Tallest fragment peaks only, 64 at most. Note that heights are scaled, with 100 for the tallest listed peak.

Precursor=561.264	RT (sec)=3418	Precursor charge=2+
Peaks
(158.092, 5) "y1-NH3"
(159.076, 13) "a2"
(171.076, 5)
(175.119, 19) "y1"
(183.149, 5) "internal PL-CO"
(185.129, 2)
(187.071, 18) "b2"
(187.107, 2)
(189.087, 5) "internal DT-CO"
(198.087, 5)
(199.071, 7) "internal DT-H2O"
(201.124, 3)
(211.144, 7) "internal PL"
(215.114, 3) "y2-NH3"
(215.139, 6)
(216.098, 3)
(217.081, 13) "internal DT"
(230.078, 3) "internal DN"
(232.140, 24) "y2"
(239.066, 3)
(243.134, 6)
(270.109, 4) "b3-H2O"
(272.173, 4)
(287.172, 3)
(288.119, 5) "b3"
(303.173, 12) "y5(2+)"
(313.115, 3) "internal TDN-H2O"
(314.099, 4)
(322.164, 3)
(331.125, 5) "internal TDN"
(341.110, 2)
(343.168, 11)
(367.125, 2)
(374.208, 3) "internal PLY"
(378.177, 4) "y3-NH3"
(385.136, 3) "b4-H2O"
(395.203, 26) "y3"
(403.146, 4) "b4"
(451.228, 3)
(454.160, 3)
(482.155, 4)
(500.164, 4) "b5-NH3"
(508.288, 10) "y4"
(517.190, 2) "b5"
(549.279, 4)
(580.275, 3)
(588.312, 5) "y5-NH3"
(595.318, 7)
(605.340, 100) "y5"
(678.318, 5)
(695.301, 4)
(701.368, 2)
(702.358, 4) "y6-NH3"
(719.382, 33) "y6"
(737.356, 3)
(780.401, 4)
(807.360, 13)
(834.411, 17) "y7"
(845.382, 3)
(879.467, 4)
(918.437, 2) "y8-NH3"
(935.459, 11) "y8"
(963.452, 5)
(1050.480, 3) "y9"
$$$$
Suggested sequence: ADTDNPLYGR
Certainty: secure
Chemical formula: C47H72N14O18
Theoretical neutral mass: 1120.5149 Da
Bond coverage: 9 of 9
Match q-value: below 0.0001
Protein match: Amidase family protein (SPO2938, Q5LPB0)
Location: 134-143
Protein's organism: Ruegeria pomeroyi
Observed mass: 1120.513 Da
Stretches of unproven order: none

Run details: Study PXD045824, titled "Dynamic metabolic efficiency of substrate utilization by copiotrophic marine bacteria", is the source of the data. The study covers Alteromonas macleodii and Ruegeria pomeroyi DSS-3. Sample details: strain: DSS-3; material: cells; medium: acetate. enzyme=trypsin. Note that the instrument was Orbitrap Fusion.